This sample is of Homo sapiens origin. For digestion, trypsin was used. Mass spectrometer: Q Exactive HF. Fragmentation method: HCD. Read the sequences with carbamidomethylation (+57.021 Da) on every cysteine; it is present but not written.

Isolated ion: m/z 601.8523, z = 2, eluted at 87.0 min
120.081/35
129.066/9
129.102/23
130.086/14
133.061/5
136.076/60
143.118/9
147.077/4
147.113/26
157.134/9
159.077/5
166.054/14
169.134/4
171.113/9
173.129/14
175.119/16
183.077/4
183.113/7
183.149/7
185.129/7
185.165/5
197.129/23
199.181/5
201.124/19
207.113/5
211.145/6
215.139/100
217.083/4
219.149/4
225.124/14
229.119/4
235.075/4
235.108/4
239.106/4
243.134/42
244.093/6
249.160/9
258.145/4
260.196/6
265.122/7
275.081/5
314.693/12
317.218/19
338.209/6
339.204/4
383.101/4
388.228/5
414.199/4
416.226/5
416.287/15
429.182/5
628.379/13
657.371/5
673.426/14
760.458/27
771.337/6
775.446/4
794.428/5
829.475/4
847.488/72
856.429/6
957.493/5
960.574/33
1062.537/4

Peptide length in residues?
Residue count: 12.

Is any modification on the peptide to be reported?
No.

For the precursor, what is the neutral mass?
The value is 1201.690 Da, the product of (m/z − 1.00728) and 2.

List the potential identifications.
EIISSASVVGLK
Est. probability: 99%
Alternatives: nothing close

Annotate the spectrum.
[(147.113, "y1"), (260.196, "y2"), (317.218, "y3"), (416.287, "y4"), (673.426, "y7"), (760.458, "y8"), (847.488, "y9"), (960.574, "y10"), (243.134, "b2"), (129.102, "y1-H2O"), (130.086, "y1-NH3"), (829.475, "y9-H2O"), (225.124, "b2-H2O"), (338.209, "b3-H2O"), (215.139, "a2"), (143.118, "internal-GL-CO"), (159.077, "internal-SA"), (171.113, "internal-GL"), (173.129, "internal-IS-CO"), (183.113, "internal-IS-H2O"), (201.124, "internal-IS"), (258.145, "internal-ASV")]

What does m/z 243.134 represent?
The signal at m/z 243.134 is annotated b2: the first 2 residues (EI), charge 1+.

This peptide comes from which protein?
Cullin-associated NEDD8-dissociated protein 1 (CAND1, Q86VP6), residues 915 to 926.

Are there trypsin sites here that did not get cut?
None were missed.